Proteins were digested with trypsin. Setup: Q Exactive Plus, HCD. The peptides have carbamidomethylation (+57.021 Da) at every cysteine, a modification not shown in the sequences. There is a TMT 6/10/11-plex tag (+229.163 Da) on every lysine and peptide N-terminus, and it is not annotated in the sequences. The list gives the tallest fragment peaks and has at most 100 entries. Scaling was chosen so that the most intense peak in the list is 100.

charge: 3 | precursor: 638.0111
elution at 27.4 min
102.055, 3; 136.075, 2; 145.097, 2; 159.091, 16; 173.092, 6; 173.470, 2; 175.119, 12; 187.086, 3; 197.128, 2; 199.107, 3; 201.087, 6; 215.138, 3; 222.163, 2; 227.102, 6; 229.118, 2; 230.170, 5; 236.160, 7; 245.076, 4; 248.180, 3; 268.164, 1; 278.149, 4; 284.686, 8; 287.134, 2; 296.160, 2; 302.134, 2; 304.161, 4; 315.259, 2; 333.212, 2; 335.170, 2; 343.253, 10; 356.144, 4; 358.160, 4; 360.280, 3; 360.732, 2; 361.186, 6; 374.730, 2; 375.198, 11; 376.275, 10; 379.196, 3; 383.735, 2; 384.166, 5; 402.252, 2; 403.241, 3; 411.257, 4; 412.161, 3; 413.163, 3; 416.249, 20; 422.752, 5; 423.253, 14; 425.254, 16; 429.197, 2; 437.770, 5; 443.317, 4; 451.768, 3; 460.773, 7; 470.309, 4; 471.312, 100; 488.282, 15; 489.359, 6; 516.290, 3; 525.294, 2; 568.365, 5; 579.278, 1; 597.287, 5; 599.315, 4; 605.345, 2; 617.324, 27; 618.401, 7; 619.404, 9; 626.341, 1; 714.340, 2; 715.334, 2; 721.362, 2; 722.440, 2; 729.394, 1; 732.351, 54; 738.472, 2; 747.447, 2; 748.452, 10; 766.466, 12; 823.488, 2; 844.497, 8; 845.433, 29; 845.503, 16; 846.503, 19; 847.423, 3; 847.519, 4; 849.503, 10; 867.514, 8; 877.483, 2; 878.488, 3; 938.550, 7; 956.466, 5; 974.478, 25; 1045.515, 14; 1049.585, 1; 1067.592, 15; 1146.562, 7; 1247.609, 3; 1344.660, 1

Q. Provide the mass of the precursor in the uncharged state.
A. A neutral mass of 1911.011 Da follows from (m/z − 1.00728) × 3.

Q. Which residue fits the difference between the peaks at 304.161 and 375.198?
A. A gap of 71.037 fits alanine (A), residue mass 71.037.

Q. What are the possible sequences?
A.
* LQPPTTAEIDELAER [very high]

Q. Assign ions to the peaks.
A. imm E (102.055), internal TA-CO (145.097), internal TA (173.092), y(1) (175.119), internal PT (199.107), internal AE (201.087), internal ID (229.118), intact tag (230.170), internal DE (245.076), internal PPT-H2O (278.149), y(2)-NH3 (287.134), internal PPT (296.160), internal TAE (302.134), y(2) (304.161), a(1) (315.259), b(1) (343.253), internal EID (358.160), y(3) (375.198), internal AEID (429.197), a(2) (443.317), b(2) (471.312), y(4) (488.282), b(3) (568.365), internal PPTTAE (597.287), y(5)-H2O (599.315), y(5) (617.324), y(6)-H2O (714.340), y(13) 2+ (721.362), y(6) (732.351), a(5) (738.472), b(5)-H2O (748.452), b(5) (766.466), y(7) (845.433), b(6)-H2O (849.503), b(6) (867.514), b(7) (938.550), y(8)-H2O (956.466), y(8) (974.478), y(9) (1045.515), b(8)-H2O (1049.585), b(8) (1067.592), y(10) (1146.562), y(11) (1247.609), y(12) (1344.660)

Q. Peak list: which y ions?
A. y1, y2, y3, y4, y5, y6, y7, y8, y9, y10, y11, y12 and y13.

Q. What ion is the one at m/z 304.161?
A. That peak, m/z 304.161, is y(2): the last 2 residues (ER), charge 1+.